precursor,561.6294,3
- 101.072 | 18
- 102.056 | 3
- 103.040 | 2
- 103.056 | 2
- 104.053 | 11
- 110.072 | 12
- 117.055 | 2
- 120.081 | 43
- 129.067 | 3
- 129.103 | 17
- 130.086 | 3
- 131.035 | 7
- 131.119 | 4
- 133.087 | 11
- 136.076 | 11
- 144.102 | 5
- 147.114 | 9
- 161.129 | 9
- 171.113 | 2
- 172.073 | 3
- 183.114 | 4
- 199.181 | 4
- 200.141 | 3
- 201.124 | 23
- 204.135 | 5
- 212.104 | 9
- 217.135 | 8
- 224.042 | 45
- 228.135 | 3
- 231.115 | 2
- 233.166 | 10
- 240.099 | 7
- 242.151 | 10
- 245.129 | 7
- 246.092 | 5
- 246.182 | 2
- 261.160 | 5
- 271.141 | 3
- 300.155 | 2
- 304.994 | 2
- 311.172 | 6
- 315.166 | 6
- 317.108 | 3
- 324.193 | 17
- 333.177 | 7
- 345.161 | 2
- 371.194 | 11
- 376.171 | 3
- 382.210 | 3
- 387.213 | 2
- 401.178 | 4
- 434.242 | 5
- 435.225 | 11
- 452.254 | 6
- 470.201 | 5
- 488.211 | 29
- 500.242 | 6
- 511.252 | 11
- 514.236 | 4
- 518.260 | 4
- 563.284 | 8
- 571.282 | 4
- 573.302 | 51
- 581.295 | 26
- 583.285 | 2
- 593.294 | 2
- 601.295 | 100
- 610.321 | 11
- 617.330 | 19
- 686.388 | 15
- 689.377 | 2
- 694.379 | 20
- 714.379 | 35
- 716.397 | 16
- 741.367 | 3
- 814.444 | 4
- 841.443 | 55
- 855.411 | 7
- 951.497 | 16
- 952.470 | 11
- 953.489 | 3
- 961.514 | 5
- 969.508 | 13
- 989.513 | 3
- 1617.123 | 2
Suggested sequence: no peptide assigned

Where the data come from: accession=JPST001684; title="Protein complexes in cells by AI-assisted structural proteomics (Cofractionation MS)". In terms of species, the sample is from Bacillus subtilis subsp. subtilis str. 168. Conditions of this sample: strain: 168. Proteolysis was carried out with trypsin. Instrument = Q Exactive.